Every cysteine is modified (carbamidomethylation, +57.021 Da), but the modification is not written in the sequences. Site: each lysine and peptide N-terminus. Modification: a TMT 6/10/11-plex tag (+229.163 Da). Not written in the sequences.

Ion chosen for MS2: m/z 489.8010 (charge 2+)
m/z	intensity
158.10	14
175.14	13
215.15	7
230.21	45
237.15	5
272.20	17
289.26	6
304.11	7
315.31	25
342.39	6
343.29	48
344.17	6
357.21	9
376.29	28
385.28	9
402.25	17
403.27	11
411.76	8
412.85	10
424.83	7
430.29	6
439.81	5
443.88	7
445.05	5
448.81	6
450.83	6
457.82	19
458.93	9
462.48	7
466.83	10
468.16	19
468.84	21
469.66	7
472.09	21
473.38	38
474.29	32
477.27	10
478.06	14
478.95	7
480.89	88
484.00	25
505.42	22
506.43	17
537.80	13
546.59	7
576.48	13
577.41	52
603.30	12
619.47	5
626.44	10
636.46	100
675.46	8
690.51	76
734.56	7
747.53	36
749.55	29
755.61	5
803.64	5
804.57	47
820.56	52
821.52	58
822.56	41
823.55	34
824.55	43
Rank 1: LYAIGGR
Confidence: unlikely, 35%
Alternatives: IYALGGR, unlikely, 30%; LYALGGR, unlikely, 30%
Precursor neutral mass: 977.587 Da
Ion assignments (top candidate):
- 175.14: y1
- 289.26: y3
- 402.25: y4
- 473.38: y5
- 237.15: y5^2
- 636.46: y6
- 343.29: b1
- 577.41: b3
- 690.51: b4
- 747.53: b5
- 804.57: b6
- 215.15: y2-NH3
- 272.20: y3-NH3
- 385.28: y4-NH3
- 619.47: y6-NH3
- 315.31: a1
- 480.89: precursor-H2O^2

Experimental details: Sample source (organism): Homo sapiens. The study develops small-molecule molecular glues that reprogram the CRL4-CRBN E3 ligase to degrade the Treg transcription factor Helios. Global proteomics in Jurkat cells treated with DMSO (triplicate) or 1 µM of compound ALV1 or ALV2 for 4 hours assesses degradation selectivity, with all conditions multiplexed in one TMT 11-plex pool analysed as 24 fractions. The sample: run type: fraction series; strain: Jurkat; material: cells; health: T-cell acute lymphoblastic leukemia cell line; time: 4 hours; tmt channels: vehicle (DMSO) x3, ALV1 1 µM, ALV2 1 µM; fraction: 19. The proteins underwent trypsin digestion. Acquisition details: instrument Orbitrap Fusion Lumos, fragmentation CID. Low-resolution MS/MS; allow 0.5 m/z on fragment masses.